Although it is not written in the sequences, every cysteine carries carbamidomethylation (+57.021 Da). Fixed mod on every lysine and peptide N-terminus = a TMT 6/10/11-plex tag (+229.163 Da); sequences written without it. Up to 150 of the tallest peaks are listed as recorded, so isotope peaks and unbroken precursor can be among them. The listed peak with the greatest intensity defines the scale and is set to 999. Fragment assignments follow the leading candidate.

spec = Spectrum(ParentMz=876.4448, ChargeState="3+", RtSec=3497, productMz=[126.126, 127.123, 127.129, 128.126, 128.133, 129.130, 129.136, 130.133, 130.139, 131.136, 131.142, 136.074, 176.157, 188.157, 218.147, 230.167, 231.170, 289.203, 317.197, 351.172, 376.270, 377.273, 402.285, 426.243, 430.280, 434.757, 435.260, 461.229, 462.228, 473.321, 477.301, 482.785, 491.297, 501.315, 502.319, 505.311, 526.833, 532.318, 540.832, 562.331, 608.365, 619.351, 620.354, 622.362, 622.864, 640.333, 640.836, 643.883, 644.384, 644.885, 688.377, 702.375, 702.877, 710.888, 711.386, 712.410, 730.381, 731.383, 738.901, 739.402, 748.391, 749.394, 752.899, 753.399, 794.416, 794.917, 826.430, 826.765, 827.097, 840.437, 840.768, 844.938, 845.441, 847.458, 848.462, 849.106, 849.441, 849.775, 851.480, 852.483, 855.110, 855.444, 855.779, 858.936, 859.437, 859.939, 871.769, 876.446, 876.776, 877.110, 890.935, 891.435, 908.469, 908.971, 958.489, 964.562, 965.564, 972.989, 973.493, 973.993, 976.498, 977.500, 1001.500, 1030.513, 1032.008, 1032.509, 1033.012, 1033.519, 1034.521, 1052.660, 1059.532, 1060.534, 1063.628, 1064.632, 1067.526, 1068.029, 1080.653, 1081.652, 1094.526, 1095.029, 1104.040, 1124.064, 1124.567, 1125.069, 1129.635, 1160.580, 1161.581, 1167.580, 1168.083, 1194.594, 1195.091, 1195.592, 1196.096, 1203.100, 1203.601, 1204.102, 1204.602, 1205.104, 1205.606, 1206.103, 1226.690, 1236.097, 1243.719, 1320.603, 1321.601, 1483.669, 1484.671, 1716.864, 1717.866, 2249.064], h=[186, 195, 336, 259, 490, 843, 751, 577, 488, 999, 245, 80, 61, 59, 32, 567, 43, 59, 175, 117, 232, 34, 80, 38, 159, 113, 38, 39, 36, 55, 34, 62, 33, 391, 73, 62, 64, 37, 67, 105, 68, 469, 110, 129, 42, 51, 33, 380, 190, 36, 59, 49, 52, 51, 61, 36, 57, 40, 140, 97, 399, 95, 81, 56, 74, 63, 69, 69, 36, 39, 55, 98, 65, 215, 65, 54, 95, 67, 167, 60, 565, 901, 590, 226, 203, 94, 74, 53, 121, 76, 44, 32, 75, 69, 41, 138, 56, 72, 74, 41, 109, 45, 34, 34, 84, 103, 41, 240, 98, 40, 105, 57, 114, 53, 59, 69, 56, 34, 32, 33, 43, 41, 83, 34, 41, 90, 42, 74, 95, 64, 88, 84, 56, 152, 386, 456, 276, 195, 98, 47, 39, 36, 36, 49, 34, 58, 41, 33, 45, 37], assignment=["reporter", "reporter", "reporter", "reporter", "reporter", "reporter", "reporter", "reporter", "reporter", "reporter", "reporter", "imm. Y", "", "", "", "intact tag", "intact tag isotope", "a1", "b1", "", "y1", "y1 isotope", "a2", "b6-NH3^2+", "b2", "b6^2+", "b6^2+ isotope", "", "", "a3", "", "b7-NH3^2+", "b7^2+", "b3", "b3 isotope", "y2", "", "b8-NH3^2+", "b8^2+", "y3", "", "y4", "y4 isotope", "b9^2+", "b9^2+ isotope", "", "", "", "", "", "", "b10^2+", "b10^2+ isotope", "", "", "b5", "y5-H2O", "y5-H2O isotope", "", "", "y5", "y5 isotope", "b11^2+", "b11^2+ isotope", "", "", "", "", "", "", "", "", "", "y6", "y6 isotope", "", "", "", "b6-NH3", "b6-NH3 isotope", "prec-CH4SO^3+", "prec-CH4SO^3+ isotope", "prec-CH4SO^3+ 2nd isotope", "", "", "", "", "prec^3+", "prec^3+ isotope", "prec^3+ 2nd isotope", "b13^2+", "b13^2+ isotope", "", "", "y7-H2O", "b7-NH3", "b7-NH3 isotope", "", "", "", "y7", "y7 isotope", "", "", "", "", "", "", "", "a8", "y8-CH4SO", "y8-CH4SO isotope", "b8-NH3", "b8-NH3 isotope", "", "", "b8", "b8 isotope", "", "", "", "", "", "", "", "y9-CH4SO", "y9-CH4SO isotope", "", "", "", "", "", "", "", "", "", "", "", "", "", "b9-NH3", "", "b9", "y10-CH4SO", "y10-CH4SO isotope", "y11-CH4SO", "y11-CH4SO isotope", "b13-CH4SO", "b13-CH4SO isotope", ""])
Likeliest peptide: SLAPNRIVYCTM[Oxidation]EVEGGEK - 0.99
Modified residues: oxidation on M12
Chemical formula: C107[13C]8H189N27[15N]2O36S2
Monoisotopic mass: 2626.3501 Da
Mass error: -14.3 ppm
Bond coverage: 17 of 18
Source protein: Calcium-dependent secretion activator 1 (Cadps, Q80TJ1)
Residues: 410-428
Protein's organism: Mus musculus
Measured neutral mass: 2626.313 Da
Residues whose order the peaks leave open: P4-N5

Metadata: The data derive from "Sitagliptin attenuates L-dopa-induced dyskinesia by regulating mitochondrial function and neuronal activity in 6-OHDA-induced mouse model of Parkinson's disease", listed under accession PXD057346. Sample organism: Mus musculus. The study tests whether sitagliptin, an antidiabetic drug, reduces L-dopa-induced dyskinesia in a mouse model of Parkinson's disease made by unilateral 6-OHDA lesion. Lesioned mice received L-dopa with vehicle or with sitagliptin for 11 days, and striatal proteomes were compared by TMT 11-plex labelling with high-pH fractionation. Recorded for this sample: run type: fraction series; material: striatum; mixed conditions: vehicle + L-dopa and sitagliptin + L-dopa; fraction: fraction 01. Protease for the digest: trypsin. Fragment spectra were generated by HCD and measured on Orbitrap Exploris 240.